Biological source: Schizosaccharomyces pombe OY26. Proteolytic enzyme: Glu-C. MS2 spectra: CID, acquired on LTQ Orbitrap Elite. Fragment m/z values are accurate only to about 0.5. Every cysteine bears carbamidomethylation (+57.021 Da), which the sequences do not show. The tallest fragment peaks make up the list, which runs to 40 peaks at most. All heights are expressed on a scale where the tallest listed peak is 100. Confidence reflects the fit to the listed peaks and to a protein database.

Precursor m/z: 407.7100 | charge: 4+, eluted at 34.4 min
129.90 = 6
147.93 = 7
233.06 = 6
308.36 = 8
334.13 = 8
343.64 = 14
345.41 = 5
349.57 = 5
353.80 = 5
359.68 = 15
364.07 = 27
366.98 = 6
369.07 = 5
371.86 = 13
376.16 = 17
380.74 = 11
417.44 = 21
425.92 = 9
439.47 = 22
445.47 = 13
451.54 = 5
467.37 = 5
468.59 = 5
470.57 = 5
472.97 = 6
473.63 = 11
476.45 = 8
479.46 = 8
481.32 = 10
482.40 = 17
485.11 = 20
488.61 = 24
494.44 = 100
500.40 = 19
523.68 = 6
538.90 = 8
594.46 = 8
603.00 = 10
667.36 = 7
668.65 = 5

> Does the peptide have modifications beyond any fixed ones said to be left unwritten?
None.

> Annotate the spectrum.
147.93 → y1 +E
334.13 → y5²⁺
308.36 → b5²⁺
343.64 → b6²⁺ +A
417.44 → b7²⁺ +F
481.32 → b8²⁺ +K
538.90 → b9²⁺ +D
359.68 → b9³⁺
603.00 → b10²⁺ +K
445.47 → b11³⁺ +E
494.44 → b12³⁺ +F

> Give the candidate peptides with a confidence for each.
1. RSSQRAFKDKEFE: 0.99